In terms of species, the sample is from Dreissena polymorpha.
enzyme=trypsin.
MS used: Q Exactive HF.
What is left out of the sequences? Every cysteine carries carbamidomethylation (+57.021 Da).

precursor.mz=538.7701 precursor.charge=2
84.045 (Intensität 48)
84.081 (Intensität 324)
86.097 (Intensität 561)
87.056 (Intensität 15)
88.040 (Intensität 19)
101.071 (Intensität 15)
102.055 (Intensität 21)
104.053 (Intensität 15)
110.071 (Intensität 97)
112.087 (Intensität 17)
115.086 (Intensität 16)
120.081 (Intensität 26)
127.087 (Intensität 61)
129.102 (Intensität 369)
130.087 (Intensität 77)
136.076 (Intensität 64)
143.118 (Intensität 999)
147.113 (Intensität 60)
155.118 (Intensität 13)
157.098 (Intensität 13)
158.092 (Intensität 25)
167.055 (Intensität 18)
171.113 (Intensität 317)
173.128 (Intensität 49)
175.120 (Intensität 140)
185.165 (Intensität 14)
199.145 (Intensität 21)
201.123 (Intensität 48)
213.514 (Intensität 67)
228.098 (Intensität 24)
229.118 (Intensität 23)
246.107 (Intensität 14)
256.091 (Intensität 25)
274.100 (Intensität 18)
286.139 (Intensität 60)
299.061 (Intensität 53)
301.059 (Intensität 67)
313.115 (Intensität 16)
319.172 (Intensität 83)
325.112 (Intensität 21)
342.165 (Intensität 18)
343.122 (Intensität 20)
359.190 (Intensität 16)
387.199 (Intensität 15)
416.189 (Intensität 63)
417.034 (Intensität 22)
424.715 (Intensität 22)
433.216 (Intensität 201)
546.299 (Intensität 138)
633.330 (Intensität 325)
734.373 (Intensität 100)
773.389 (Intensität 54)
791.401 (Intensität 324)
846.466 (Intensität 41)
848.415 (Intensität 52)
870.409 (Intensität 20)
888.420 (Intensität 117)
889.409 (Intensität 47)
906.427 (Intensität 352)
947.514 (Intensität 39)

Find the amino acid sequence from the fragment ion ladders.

A neutral mass of 1075.526 Da follows from the precursor at m/z 538.7701 with charge 2+.

y ladder from the C-terminus, baseline water + proton = 19.018:
y1 175.120: +156.102 = R
y3 319.172: +144.052 = possibly G + S
y4 433.216: +114.044 = N
y5 546.299: +113.083 = L/I
y6 633.330: +87.031 = S
y7 734.373: +101.043 = T
y8 791.401: +57.028 = G
y9 906.427: +115.026 = D
Final y -> MH+: 170.11 = possibly A + V, or G + L/I

Stepping through the b ions from the N-terminus, beginning from a proton (1.007):
b2 171.113: +170.106 = possibly A + V, or G + L/I
b3 286.139: +115.026 = D

Combined: [gap 170.106]DGTSLN[gap 144.052]R. These steps give only the mass of each gap. L = Leu or Ile.

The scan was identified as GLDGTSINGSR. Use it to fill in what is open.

- GL: calculated 170.106, observed 170.106
- GS: calculated 144.053, observed 144.052
Peptide mass: 1075.526 Da (calculated).

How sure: 0.99
Ions assigned:
143.118 a(2)
86.097 L/I immonium
906.427 y(9)
633.330 y(6)
791.401 y(8)
171.113 b(2)
433.216 y(4)
175.120 y(1)
546.299 y(5)
888.420 y(9)-18
734.373 y(7)
319.172 y(3)
416.189 y(4)-17
286.139 b(3)
773.389 y(8)-18
173.128 internal-SI-28
201.123 internal-SI
889.409 y(9)-17
158.092 y(1)-17
228.098 internal-GTS-18
229.118 internal-LD
88.040 D immonium
112.087 R-17 immonium
359.190 internal-GTSI
387.199 y(8)-18^2
87.056 N immonium
246.107 internal-GTS